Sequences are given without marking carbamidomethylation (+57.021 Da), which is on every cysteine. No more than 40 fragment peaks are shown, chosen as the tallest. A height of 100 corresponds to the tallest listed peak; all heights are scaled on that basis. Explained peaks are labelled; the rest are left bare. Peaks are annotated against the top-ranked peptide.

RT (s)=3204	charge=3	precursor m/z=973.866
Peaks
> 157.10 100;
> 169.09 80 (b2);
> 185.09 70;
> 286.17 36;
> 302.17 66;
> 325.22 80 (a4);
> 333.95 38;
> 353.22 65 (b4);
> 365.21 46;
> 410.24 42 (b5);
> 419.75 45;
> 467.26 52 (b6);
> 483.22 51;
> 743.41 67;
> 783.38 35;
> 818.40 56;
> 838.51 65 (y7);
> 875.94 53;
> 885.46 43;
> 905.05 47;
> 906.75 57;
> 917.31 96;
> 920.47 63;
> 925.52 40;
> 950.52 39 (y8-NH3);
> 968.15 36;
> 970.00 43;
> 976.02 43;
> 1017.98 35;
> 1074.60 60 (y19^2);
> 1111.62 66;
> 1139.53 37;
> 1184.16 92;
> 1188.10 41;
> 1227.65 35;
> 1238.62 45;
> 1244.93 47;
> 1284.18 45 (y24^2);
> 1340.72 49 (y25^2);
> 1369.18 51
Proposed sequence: APALGGSFAGLEPMGLLWALEPEKPLVR
Certainty: high, 90%
Next best: none found
Molecular formula: C136H215N33O36S; Bonds covered: 7 of 27; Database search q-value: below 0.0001; Observed mass: 2918.576 Da

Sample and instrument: The specimen is from Homo sapiens. Conditions of this sample: strain: HepaRG; material: differentiated HepaRG cells. Proteins were cut into peptides with trypsin. The data come from 6550 iFunnel Q-TOF LC/MS.